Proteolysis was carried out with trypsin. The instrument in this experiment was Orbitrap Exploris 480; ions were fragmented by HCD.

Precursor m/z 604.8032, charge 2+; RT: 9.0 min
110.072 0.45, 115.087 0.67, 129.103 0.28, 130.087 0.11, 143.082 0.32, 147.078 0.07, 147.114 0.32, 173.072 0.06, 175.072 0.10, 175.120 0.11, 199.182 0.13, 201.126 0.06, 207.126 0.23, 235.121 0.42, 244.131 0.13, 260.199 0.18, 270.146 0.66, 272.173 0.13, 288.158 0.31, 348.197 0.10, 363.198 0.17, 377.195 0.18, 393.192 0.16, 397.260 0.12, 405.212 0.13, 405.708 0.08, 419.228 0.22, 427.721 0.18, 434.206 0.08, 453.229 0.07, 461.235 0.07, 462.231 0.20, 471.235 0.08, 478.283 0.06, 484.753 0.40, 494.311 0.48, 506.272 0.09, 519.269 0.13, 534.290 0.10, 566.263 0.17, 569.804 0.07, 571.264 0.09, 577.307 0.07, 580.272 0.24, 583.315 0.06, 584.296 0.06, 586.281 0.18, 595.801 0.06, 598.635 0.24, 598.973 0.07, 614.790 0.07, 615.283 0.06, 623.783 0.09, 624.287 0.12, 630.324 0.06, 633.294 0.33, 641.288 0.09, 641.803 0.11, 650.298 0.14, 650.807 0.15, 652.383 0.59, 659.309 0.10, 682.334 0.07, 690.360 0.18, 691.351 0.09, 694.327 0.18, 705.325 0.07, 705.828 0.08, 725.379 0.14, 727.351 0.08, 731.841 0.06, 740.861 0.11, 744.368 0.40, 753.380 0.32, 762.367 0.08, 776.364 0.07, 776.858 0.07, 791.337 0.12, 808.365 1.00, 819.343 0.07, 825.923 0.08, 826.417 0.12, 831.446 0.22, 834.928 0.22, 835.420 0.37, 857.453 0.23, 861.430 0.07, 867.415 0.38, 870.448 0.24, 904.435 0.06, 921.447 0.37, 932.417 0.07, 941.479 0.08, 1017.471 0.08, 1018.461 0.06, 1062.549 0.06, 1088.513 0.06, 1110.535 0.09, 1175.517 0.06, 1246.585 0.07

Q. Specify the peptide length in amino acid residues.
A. The peptide is 12 residues long.

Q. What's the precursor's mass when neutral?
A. Evaluating 2 × (m/z − 1.00728) gives 1207.592 Da.

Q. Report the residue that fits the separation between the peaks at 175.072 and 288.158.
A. Delta = 113.086; match: leucine or isoleucine (L/I) (residue mass 113.084).

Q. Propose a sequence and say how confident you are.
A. SSLINQM[+15.9949]AGGSK (very high, 99%)

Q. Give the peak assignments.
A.
- 808.37: y8
- 270.15: b3-H2O
- 744.37: y8-CH4SO
- 921.45: y9
- 147.11: y1
- 288.16: b3
- 129.10: y1-H2O
- 857.45: y9-CH4SO
- 419.23: y5
- 694.33: y7
- 566.26: y6
- 791.34: y8-NH3
- 130.09: y1-NH3
- 175.07: b2
- 348.20: y4
- 147.08: a2
- 461.24: y9^2+
- 861.43: b8
- 595.80: prec-H2O^2+
- 904.44: y9-NH3
- 630.32: y7-CH4SO

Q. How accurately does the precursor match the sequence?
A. With a calculated m/z of 604.8006, the error comes to +4.3 ppm.

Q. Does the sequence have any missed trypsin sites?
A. None present.

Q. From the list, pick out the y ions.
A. y1, y4, y5, y6, y7, y8 and y9.